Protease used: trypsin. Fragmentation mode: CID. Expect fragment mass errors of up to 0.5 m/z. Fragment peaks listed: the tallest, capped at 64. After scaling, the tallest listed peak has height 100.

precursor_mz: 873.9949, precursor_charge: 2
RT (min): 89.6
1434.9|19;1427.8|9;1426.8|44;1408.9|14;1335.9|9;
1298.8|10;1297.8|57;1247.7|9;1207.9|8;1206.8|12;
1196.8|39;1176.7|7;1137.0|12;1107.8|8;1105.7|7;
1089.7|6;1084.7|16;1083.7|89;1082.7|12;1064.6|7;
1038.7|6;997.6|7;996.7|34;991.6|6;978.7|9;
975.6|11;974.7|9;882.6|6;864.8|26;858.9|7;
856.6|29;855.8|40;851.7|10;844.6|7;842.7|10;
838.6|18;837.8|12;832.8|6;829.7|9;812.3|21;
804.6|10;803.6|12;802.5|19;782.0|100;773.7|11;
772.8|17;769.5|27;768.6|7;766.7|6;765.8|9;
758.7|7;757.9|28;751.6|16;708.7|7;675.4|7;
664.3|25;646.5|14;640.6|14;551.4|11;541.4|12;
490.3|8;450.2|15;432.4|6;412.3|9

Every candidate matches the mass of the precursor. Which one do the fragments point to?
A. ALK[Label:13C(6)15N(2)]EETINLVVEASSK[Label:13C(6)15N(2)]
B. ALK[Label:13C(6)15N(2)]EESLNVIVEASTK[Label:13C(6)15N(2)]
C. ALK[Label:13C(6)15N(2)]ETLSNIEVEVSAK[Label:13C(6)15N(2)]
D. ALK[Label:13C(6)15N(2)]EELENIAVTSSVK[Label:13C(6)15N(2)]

Option C, ALK[Label:13C(6)15N(2)]ETLSNIEVEVSAK[Label:13C(6)15N(2)].

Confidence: near certain, 99%
Fragment annotation: [(782.0, "y14++"), (1083.7, "y10"), (1297.8, "y12"), (1426.8, "y13"), (1196.8, "y11"), (996.7, "y9"), (769.5, "y7"), (1434.9, "b13"), (838.6, "y15++"), (1084.7, "y10 isotope"), (751.6, "b7"), (640.6, "y6 or y12-H2O++"), (1408.9, "y13-H2O"), (646.5, "b6-H2O"), (1206.8, "b11"), (541.4, "y5"), (551.4, "b5"), (1298.8, "y12 isotope"), (1335.9, "b12"), (1427.8, "y13 isotope"), (412.3, "y4"), (978.7, "b9"), (829.7, "y15-H2O++"), (1207.9, "b11 isotope"), (1107.8, "b10"), (997.6, "y9 isotope"), (1089.7, "b10-H2O"), (882.6, "y8"), (432.4, "b4-H2O")]